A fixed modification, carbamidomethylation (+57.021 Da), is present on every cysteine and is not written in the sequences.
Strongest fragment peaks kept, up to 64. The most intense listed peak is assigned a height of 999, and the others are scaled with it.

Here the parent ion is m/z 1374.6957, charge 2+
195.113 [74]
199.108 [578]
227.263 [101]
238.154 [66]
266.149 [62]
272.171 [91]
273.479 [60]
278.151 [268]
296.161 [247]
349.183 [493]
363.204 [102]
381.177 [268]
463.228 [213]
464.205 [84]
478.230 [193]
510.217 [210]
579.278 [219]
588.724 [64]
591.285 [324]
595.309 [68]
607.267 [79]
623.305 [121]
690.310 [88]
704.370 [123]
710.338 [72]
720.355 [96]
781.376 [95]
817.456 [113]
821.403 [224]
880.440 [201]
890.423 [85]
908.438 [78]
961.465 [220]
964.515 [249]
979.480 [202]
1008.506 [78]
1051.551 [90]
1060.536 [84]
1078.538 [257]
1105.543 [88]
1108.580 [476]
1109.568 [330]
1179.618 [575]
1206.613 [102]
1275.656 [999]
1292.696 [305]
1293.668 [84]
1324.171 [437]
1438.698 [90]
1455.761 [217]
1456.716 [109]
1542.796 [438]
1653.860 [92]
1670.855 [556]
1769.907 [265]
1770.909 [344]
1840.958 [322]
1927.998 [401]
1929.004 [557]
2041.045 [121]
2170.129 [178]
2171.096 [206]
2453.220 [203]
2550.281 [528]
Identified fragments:
| m/z | ion |
|---|---|
| 349.183 | y3 +SSR |
| 463.228 | y4 +N |
| 591.285 | y5 +Q |
| 704.370 | y6 +L |
| 817.456 | y7 +L |
| 964.515 | y8 +F |
| 1051.551 | y9 +S |
| 1108.580 | y10 +G |
| 1179.618 | y11 +A |
| 1292.696 | y12 +L |
| 1455.761 | y13 +Y |
| 1542.796 | y14 +S |
| 1670.855 | y15 +Q |
| 1769.907 | y16 +V |
| 1840.958 | y17 +A |
| 1927.998 | y18 +S |
| 2041.045 | y19 +L |
| 2170.129 | y20 +E |
| 2453.220 | y23 +PAD |
| 2550.281 | y24 +P |
| 1275.656 | y24++ |
| 1324.171 | y25++ +P |
| 199.108 | b2 +TP |
| 296.161 | b3 +P |
| 579.278 | b6 +PAD |
| 821.403 | b8 +EL |
| 908.438 | b9 +S |
| 979.480 | b10 +A |
| 1078.538 | b11 +V |
| 1206.613 | b12 +Q |
| 1456.716 | b14 +SY |
| 278.151 | b3-H2O |
| 690.310 | b7-H2O |
| 890.423 | b9-H2O |
| 961.465 | b10-H2O |
| 1060.536 | b11-H2O |
| 1438.698 | b14-H2O |
| 880.440 | a9 |
| 195.113 | internal PP |
| 266.149 | internal PPA |
| 363.204 | internal PPPA |
| 381.177 | internal PPAD |
| 478.230 | internal VQSY |
| 510.217 | internal PPADE |
| 623.305 | internal PPADEL |
| 1770.909 | y16 M+1 |
| 1929.004 | y18 M+1 |
Rank 1: TPPPADELSAVQSYLAGSFLLQNSSR (99%)
Elemental formula: C121H190N32O41
Calculated mass: 2747.3766 Da
Precursor error: +0.1 ppm
Intensity explained: 88%
Bonds covered: 21 of 25
Source protein: Peptidase, M16 (Pitrilysin) family (MXAN_1624, Q1DBU7)
Residues: 377-402
Species: Myxococcus xanthus

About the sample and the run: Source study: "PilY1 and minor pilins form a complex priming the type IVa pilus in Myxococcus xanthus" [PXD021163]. The origin of the sample is Myxococcus xanthus DK 1622. Sample conditions: strain: DK1622 derivative. Proteins were digested with trypsin. Instrument of acquisition: Q Exactive.